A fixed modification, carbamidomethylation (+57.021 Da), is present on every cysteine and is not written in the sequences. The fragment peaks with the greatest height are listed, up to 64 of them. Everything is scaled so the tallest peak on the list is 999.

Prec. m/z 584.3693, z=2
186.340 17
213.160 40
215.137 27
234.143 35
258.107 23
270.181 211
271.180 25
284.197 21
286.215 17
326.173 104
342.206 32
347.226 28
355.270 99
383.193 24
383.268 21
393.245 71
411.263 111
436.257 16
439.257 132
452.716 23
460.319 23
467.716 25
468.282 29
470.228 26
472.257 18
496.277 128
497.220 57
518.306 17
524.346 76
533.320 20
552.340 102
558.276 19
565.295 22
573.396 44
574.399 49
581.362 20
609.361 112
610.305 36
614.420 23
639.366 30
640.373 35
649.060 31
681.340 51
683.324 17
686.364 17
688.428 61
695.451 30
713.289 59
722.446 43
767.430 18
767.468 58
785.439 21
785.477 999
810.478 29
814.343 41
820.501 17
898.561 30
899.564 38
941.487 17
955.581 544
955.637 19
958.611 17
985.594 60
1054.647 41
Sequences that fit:
#1 LVGLPDLLLSK (prob. 50%)
#2 LVGLPDLLISK (prob. 50%)
Interpreted peaks (top candidate):
234.14: y2 +SK
347.23: y3 +L
460.32: y4 +L
573.40: y5 +L
688.43: y6 +D
785.48: y7 +P
393.25: y7++
898.56: y8 +L
955.58: y9 +G
1054.65: y10 +V
213.16: b2 +LV
270.18: b3 +G
383.27: b4 +L
767.47: y7-H2O
355.27: a4
326.17: int. LPD
383.19: int. GLPD
439.26: int. LPDL
552.34: int. PDLLL

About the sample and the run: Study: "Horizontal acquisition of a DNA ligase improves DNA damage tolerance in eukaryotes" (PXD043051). The sample was sourced from Adineta vaga. Recorded for this sample: material: whole animal soluble protein extract. The protease used was trypsin. What were the spectra measured on? timsTOF Pro.